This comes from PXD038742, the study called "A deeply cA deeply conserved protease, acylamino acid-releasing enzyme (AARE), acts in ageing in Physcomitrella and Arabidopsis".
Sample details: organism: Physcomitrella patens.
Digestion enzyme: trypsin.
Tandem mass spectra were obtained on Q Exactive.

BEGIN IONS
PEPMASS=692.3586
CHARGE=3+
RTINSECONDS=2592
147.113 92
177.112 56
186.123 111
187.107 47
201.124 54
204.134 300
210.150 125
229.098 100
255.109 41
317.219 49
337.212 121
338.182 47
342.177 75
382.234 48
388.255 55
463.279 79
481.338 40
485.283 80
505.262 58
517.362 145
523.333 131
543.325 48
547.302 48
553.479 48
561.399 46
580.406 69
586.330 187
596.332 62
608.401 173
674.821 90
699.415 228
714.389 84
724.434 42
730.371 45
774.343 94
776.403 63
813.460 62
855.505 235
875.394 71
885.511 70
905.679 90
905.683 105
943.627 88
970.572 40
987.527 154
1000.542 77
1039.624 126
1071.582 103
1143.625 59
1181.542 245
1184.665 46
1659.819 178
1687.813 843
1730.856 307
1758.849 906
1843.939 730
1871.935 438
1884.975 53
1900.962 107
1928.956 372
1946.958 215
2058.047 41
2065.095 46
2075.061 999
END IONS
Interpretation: [Acetyl]-MDRISETVMSRPLEAIGK
How sure: high
Explained intensity: 60%
Backbone bonds with an ion: 9 of 17
Stretches of unproven order: M1-D2, R3-E6, V8-M9, S10-R11, P12-E14
Interpreted peaks: y1 +K = 147.11 | y2 +G = 204.13 | y3 +I = 317.22 | y4 +A = 388.26 | y9 = 970.57 | y16^3 = 596.33 | b6 = 774.34 | b7 +T = 875.39 | b11^2 = 674.82 | b14 +PLE = 1687.81 | b15 +A = 1758.85 | b16 +I = 1871.94 | b17 +G = 1928.96 | y2-H2O = 186.12 | y2-NH3 = 187.11 | y17-NH3 = 1884.98 | a14 = 1659.82 | a15 = 1730.86 | a16 = 1843.94 | a17 = 1900.96 | precursor = 2075.06